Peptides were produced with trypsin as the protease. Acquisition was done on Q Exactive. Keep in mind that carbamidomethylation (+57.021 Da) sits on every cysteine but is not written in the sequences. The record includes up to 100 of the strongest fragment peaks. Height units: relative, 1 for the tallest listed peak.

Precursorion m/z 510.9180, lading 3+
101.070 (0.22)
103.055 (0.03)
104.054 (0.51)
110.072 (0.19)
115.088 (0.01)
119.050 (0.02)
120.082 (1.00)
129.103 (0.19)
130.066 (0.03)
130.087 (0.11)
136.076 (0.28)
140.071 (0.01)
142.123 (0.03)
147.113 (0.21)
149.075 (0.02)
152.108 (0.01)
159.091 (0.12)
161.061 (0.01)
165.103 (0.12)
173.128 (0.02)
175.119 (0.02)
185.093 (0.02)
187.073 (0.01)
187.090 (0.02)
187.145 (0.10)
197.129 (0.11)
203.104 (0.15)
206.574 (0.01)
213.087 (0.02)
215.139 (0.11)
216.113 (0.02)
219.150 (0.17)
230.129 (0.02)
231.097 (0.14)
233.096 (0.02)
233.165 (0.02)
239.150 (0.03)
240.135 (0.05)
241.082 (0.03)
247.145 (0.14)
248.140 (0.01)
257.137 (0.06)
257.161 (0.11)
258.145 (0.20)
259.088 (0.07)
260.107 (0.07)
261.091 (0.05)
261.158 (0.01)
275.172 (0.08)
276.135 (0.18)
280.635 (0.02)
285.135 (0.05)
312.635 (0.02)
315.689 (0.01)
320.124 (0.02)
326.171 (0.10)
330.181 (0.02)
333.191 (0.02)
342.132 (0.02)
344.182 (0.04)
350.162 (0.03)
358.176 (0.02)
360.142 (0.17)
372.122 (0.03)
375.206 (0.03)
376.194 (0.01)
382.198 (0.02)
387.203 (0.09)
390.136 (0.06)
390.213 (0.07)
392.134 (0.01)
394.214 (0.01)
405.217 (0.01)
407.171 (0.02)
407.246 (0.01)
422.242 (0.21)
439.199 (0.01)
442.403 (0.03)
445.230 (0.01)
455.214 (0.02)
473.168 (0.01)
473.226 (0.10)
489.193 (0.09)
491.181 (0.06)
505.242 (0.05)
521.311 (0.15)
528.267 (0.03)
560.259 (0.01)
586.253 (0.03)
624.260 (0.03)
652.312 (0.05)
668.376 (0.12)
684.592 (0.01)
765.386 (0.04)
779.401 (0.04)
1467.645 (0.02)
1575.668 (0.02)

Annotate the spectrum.
101.070: Imm-Q
104.054: Imm-M
120.082: Imm-F
129.103: y1-H2O
130.087: y1-NH3
147.113: y1
187.145: a2
197.129: b2-H2O
203.104: internal TE-CO
213.087: internal TE-H2O
215.139: b2
219.150: internal FV-CO
231.097: internal TE
233.096: internal EM-CO
247.145: internal FV
248.140: internal QF-CO
257.161: y2-H2O
258.145: y2-NH3
260.107: internal MQ
261.091: internal EM
261.158: y4^2
275.172: y2
276.135: internal QF
326.171: b3-H2O
342.132: internal TEE-H2O
344.182: b3
360.142: internal TEE
372.122: internal EEM-H2O
375.206: internal QFV
390.136: internal EEM
390.213: y6-NH3^2
392.134: internal EMM
394.214: internal FVF
405.217: y3-NH3
422.242: y3
445.230: a4
455.214: b4-H2O
473.226: b4
491.181: internal TEEM
505.242: p-NH3^3
521.311: y4
586.253: b5-H2O
668.376: y5
779.401: y6-NH3

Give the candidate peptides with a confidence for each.
1. ITEEMMQFVFQK, 99%

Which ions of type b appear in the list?
b2, b3 and b4.

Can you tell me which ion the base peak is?
The peak at m/z 120.082 belongs to Imm-F, i.e. the immonium ion of phenylalanine.